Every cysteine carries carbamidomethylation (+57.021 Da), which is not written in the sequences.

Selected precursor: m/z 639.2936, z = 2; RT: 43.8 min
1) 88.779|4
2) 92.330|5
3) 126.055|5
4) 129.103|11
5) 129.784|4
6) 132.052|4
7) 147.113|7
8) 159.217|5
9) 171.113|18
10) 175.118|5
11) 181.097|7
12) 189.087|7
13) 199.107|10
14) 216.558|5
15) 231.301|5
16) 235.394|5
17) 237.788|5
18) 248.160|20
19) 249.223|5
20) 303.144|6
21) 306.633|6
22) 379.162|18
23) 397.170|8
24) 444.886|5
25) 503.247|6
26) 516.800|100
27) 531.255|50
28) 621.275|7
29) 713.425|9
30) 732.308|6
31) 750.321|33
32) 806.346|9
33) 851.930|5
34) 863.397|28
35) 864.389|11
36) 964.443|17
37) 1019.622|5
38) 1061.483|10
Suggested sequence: ESPTLEDEETK (confidence 99%)
Molecular formula: C52H84N12O25 | Theoretical neutral mass: 1276.5671 Da | Error: +4.4 ppm | Cleavages seen: 7 of 10 | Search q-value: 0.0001 | Protein: Remodeling and spacing factor 1 (Rsf1, E9PWW9) | Position in protein: 231-241 | Organism: Mus musculus | Measured neutral mass: 1276.573 Da
Peak annotations:
y1-H2O	129.103
y1	147.113
internal-PT-CO	171.113
internal-PT-H2O	181.097
a2	189.087
internal-PT	199.107
y2	248.160
b4-H2O	397.170
y9^2	531.255
y5	621.275
y6-H2O	732.308
y6	750.321
y7	863.397
y8	964.443
y9	1061.483

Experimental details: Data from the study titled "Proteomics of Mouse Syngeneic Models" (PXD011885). Origin (species): Mus musculus. Digestion enzyme: trypsin. Acquired on Q Exactive with HCD.